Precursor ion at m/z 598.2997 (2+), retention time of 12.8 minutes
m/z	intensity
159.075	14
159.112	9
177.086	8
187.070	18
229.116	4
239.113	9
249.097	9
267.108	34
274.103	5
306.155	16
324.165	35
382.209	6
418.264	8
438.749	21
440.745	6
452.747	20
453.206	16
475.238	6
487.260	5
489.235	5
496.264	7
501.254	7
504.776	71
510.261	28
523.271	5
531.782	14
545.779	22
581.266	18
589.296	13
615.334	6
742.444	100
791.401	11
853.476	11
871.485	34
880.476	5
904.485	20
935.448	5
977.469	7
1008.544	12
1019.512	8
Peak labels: a2+ (159.075) | y2+ (177.086) | b2+ (187.070) | y3-H2O+ (274.103) | y8++ (440.745) | b8++ (452.747) | y9-H2O++ (496.264) | b9-H2O++ (501.254) | b9++ (510.261) | b10++ (545.779) | b5+ (581.266) | prec-H2O++ (589.296) | y6+ (615.334) | b7+ (791.401) | y8+ (880.476) | b8+ (904.485) | b9+ (1019.512)
Candidates, best first:
1) GEEHKPLLDAS: 0.99
Mods: none
Formula: C51H82N14O19
Precursor error: -2.7 ppm
Protein: Cell division control protein 48 (CDC48, P25694)
Neutral mass: 1194.585 Da
Order not shown by the fragments: G1-E2, H4-K5, P6-L7

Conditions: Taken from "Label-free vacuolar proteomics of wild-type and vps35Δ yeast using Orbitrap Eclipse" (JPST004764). The specimen is from Saccharomyces cerevisiae. The study asks which proteins, especially retromer cargoes, accumulate in the vacuole when the retromer subunit Vps35 is missing. Vacuoles were isolated from wild-type and vps35 deletion budding yeast grown to stationary phase and compared by label-free proteomics. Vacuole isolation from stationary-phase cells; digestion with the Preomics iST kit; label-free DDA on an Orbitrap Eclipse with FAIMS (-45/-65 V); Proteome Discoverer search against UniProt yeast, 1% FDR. Sample conditions: strain: BY4741; material: isolated vacuoles; genotype: vps35 deletion; time: stationary phase. Protease used: trypsin. Note that the data were acquired on Orbitrap Eclipse with HCD fragmentation.